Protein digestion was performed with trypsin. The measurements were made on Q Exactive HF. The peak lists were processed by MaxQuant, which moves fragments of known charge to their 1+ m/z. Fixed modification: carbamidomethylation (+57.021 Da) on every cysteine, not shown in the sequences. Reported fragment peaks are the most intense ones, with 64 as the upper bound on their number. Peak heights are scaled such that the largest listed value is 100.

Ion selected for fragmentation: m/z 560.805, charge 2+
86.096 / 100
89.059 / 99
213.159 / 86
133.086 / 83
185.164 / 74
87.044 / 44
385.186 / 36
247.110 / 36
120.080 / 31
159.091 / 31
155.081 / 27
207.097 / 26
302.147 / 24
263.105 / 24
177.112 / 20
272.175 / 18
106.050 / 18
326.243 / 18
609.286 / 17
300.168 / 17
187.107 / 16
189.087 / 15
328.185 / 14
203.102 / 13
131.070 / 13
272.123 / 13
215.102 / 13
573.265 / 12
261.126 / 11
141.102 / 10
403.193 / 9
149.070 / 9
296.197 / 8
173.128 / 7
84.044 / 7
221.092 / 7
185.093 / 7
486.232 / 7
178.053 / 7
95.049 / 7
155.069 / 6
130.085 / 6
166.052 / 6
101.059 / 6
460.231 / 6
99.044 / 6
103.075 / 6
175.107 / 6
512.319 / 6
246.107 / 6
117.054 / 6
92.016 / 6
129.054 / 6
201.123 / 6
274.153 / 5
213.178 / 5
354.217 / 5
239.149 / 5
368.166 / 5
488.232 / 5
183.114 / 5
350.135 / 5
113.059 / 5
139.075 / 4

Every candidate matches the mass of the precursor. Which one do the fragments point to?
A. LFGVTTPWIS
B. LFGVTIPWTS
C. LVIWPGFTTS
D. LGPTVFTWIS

C, that is, LVIWPGFTTS. Matched b and y ions by option: 1 for A, 2 for B, 6 for C and 1 for D.

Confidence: 98%
Ions assigned:
imm(L/I) 86.096
y1 106.050
imm(F) 120.080
imm(W) 159.091
a2 185.164
y2-H2O 189.087
y2 207.097
b2 213.159
internal PGF 302.147
b3 326.243
internal PGFT 403.193
b4 512.319
y6 609.286